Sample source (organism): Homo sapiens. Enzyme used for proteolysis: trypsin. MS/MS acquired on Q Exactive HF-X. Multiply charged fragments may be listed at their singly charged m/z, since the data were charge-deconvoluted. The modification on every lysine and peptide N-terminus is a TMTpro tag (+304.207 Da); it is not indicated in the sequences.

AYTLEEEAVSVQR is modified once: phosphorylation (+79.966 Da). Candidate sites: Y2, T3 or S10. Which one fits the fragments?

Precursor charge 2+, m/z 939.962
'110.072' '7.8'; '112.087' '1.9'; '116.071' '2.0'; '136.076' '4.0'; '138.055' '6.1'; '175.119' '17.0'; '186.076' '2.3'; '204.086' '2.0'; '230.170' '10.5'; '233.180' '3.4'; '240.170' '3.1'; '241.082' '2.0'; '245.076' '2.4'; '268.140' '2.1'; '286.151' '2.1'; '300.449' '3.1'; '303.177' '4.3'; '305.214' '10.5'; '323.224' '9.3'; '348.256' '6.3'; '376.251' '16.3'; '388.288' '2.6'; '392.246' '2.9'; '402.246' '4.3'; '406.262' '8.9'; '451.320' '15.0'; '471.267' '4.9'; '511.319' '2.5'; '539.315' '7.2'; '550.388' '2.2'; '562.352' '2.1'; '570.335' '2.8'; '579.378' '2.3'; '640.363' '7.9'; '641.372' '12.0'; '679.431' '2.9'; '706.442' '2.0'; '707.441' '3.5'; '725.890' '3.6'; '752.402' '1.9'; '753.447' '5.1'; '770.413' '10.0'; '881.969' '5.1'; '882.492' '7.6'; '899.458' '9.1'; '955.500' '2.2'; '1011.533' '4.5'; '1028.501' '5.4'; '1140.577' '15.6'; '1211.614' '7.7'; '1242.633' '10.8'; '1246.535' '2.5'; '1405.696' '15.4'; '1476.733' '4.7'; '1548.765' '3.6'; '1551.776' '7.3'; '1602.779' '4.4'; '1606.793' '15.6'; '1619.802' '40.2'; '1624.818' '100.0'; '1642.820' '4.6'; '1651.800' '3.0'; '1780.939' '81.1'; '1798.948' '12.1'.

On the basis of b3 at 640.363, b7 at 1140.577 and b8 at 1211.614, the site that fits is S10, not T3. Checked against b3 at 640.363, b7 at 1140.577 and b8 at 1211.614: S10 fits, no fit for Y2. The modification sits at S10, so the peptide is AYTLEEEAVS(+79.97)VQR.

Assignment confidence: high, 99%
Peaks accounted for: 112.087 imm R-NH3; 136.076 imm Y; 175.119 y1; 286.151 y2-NH3; 303.177 y2; 305.214 cleaved tag; 348.256 a1; 376.251 b1; 402.246 y3; 471.267 y4-H3PO4; 511.319 a2; 539.315 b2; 570.335 y5-H3PO4; 640.363 b3; 641.372 y6-H3PO4; 753.447 b4; 770.413 y7-H3PO4; 882.492 b5; 899.458 y8-H3PO4; 1011.533 b6; 1028.501 y9-H3PO4; 1140.577 b7; 1211.614 b8; 1242.633 y11-H3PO4; 1405.696 y12-H3PO4